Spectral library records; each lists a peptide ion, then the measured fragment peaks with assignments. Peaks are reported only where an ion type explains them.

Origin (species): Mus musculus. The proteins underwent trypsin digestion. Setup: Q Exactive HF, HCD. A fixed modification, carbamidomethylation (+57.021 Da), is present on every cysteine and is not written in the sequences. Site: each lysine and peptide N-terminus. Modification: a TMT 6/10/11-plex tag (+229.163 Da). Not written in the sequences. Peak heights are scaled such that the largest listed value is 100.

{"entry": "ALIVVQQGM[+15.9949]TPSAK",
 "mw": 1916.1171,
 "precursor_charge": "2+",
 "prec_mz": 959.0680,
 "data": [[230.170,100,"tag ion"],[273.212,20,"a1"],[301.207,44,"b1"],[376.276,24,"y1"],[386.296,20,"a2"],[414.291,50,"b2"],[447.313,8,"y2"],[499.381,8,"a3"],[527.376,67,"b3"],[626.443,38,"b4"],[631.397,46,"y4"],[725.512,19,"b5"],[732.444,7,"y5"],[872.503,6,"y7-CH4SO"]]}
Estimated confidence: near certain, 99%

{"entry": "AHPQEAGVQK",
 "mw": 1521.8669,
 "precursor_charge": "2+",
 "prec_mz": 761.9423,
 "data": [[230.170,100,"tag ion"],[273.212,36,"a1"],[301.207,59,"b1"],[355.161,10,"internal PQE"],[376.276,20,"y1"],[410.271,32,"a2"],[426.198,4,"internal PQEA"],[438.266,42,"b2"],[483.220,2,"internal PQEAG"],[487.307,3,"y2-NH3"],[504.335,18,"y2"],[582.287,3,"internal PQEAGV"],[603.403,5,"y3"],[635.382,2,"a4"],[660.425,11,"y4"],[663.377,2,"b4"],[731.462,12,"y5"],[792.420,7,"b5"],[842.494,2,"y6-H2O"],[860.505,12,"y6"],[920.477,5,"b7"],[971.543,2,"y7-NH3"],[988.560,4,"y7"],[1019.550,2,"b8"],[1085.615,23,"y8"]]}
Estimated confidence: near certain, 99%